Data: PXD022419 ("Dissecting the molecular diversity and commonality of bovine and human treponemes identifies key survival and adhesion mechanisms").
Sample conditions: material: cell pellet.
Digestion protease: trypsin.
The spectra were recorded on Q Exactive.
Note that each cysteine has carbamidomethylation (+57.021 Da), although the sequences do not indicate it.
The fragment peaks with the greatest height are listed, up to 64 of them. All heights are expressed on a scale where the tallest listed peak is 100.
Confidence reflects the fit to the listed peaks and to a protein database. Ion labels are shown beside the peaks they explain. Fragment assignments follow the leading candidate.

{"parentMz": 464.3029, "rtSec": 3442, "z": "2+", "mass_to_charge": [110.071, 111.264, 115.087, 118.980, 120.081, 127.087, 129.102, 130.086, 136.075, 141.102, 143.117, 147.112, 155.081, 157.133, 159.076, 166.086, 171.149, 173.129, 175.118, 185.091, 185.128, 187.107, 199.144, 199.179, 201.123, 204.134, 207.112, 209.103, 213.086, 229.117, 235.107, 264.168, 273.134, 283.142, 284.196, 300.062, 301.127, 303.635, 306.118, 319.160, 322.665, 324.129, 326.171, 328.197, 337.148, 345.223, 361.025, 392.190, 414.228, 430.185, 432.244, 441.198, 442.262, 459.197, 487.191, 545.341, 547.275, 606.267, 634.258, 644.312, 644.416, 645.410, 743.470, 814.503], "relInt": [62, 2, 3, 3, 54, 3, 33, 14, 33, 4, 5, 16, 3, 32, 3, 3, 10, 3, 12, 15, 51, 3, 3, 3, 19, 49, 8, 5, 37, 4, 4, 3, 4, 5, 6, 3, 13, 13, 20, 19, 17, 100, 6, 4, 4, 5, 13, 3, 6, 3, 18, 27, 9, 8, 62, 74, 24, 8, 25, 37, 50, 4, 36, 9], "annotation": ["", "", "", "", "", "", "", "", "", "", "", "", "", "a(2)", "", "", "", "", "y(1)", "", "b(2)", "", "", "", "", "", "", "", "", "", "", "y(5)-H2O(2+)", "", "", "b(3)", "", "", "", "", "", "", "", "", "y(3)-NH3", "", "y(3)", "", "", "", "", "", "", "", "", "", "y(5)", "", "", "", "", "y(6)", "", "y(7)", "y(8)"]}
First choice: LAVVSILGR
Certainty: 0.99
Could also be: -
Calculated monoisotopic mass: 926.5913 Da | Precursor error: -0.1 ppm | Bond coverage: 6 of 8 | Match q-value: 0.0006 | Observed mass: 926.591 Da
Probably mixed in: DAHYFIPDLDGK (3+), giving 147.112 y(1); 204.134 y(2); 319.160 y(3); 324.129 b(3); 432.244 y(4); 487.191 b(4); 634.258 b(5)